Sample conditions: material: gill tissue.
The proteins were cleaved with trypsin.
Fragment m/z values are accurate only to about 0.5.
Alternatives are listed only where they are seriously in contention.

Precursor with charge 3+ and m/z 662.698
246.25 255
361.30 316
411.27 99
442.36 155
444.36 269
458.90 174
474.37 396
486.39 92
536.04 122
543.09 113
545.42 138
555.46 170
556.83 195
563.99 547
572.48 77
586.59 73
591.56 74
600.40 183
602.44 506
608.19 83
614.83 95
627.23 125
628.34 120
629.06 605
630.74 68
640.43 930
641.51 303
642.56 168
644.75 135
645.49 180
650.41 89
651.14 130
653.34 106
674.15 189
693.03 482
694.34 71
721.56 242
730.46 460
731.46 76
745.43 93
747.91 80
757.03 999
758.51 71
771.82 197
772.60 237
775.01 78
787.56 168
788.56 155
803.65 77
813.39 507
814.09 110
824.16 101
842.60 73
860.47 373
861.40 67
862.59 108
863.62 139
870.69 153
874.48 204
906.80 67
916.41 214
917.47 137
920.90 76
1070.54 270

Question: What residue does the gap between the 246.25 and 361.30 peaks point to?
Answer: Observed 115.05, residue mass 115.03, matched to aspartate (D).

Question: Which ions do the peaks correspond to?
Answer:
ion	m/z
b15++	757.03
b11++	629.06
y11++	563.99
b16++	813.39
y6+	602.44
b13++	693.03
y8+	730.46
y4+	474.37
b8+	860.47
y3+	361.30
y2+	246.25
b14++	721.56
y9+	916.41
b6+	645.49
y9++	458.90
y5+	545.42
y9+ isotope	917.47
b10++	536.04
b4+	411.27
y8+ isotope	731.46
b8-H2O+	842.60
b18++	906.80
b8+ isotope	861.40

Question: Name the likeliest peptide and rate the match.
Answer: IALLSFSQPLWAGGAIDAR
Confidence: near certain
Not ruled out: -

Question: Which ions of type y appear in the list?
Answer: y2, y3, y4, y5, y6, y8, y9 and y11.